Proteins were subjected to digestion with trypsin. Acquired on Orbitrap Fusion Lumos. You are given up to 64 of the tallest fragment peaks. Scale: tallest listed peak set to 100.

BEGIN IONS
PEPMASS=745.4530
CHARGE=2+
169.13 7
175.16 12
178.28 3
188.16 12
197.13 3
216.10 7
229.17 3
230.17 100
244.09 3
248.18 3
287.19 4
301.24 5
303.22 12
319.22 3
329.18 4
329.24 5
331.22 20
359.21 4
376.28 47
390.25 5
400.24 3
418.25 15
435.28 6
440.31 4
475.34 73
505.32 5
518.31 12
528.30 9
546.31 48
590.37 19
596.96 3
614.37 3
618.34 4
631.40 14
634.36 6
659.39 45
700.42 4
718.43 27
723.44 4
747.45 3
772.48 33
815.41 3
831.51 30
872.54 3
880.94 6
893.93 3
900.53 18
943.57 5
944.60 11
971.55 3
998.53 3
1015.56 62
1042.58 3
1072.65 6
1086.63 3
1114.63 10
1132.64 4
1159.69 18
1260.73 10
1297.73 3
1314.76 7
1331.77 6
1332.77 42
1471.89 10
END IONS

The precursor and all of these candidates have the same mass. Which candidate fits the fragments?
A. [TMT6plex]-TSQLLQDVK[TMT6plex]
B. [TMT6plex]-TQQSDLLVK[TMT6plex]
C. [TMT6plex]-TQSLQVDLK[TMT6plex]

Option A: [TMT6plex]-TSQLLQDVK[TMT6plex].

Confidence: 99%
Fragment annotation: y1 376.28, y2 475.34, y3 590.37, y4 718.43, y5 831.51, y6 944.60, y7 1072.65, y8 1159.69, b1 331.22, b2 418.25, b3 546.31, b4 659.39, b5 772.48, b6 900.53, b7 1015.56, b8 1114.63, y4-H2O 700.42, b2-H2O 400.24, b3-H2O 528.30, b7-NH3 998.53, a1 303.22, a2 390.25, a3 518.31, a4 631.40, a6 872.54, a8 1086.63, internal SQ 216.10, internal QD 244.09, internal SQL 329.18, tag ion 230.17